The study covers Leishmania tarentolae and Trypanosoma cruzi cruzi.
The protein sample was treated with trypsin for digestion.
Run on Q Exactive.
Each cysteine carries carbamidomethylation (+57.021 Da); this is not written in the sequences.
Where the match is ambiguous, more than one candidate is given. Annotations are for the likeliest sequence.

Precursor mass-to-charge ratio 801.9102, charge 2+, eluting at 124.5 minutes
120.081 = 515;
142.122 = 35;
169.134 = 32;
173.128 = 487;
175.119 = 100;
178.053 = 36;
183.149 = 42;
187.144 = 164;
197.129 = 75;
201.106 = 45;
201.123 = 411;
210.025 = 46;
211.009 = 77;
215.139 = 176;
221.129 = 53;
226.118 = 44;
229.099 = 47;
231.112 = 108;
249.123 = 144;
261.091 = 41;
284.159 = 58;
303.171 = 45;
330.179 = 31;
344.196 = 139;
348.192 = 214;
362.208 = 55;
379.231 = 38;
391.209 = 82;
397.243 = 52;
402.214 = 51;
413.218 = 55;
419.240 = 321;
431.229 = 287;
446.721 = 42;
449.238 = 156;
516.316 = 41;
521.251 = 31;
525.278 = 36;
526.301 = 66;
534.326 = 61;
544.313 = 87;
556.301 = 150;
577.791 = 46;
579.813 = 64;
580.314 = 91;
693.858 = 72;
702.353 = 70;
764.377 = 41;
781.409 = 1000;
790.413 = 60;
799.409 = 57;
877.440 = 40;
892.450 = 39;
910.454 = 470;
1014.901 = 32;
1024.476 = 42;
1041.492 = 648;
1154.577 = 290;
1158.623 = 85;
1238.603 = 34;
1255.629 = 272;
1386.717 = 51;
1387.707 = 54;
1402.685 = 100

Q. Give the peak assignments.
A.
175.119 → y1 +R
419.240 → y3 +PF
556.301 → y4 +H
781.409 → y6 +PQ
391.209 → y6^2+
910.454 → y7 +E
1041.492 → y8 +M
521.251 → y8^2+
1154.577 → y9 +L
577.791 → y9^2+
1255.629 → y10 +T
1402.685 → y11 +F
201.123 → b2 +SL
348.192 → b3 +F
449.238 → b4 +T
402.214 → y3-17
764.377 → y6-17
892.450 → y7-18
446.721 → y7-18^2+
1024.476 → y8-17
1238.603 → y10-17
330.179 → b3-18
431.229 → b4-18
544.313 → b5-18
173.128 → a2
187.144 → internal TL-28
197.129 → internal TL-18
215.139 → internal TL
221.129 → internal FT-28
226.118 → internal PQ
231.112 → internal FT-18
249.123 → internal FT
261.091 → internal ME
344.196 → internal LFT-18
362.208 → internal LFT
120.081 → F immonium

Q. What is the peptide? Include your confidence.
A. SLFTLMEPQHPFR, very high